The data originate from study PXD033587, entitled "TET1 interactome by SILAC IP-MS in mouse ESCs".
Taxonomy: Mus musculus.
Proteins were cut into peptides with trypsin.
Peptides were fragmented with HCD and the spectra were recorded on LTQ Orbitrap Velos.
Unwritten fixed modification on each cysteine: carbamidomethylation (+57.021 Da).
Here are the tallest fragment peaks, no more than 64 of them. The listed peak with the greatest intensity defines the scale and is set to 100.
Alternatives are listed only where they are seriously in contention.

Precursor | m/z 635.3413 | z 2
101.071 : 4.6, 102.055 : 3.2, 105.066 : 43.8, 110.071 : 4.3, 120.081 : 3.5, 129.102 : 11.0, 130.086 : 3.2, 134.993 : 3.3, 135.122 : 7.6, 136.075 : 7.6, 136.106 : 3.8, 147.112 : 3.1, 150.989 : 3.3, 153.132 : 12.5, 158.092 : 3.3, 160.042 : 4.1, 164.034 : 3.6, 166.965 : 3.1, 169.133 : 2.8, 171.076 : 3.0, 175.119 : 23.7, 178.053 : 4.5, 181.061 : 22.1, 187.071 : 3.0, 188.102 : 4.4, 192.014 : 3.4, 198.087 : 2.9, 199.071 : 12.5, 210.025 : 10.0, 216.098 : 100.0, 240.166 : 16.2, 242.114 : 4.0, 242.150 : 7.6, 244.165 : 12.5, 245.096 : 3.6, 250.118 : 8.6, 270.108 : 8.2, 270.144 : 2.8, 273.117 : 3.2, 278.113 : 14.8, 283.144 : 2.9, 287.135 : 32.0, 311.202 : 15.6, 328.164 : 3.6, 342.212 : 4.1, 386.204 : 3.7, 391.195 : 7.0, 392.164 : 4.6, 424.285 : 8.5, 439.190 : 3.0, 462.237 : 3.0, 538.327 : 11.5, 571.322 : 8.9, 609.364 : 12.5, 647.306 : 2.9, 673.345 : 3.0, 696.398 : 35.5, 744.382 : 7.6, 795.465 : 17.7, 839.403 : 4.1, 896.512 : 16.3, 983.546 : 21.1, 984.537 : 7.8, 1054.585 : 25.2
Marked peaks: 153.132 is y1; 240.166 is y2; 311.202 is y3; 424.285 is y4; 538.327 is y5; 609.364 is y6; 696.398 is y7; 795.465 is y8; 896.512 is y9; 983.546 is y10; 1054.585 is y11; 216.098 is b2; 287.135 is b3; 135.122 is y1-H2O; 136.106 is y1-NH3; 198.087 is b2-H2O; 199.071 is b2-NH3; 270.108 is b3-NH3; 188.102 is a2; 273.117 is internal SAN; 386.204 is internal SANI; 101.071 is imm Q
Assignment: SQASTVSANIASK(+6)
Conf.: secure, 99%
Could also be: none in contention
Elemental formula: C45[13C]6H90N16O21
Cleavages seen: 11 of 12
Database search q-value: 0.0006
From protein: Kinesin-like protein KIF20B (Kif20b, Q80WE4)
Measured neutral mass: 1268.668 Da
Residues the ladder does not order: S1-Q2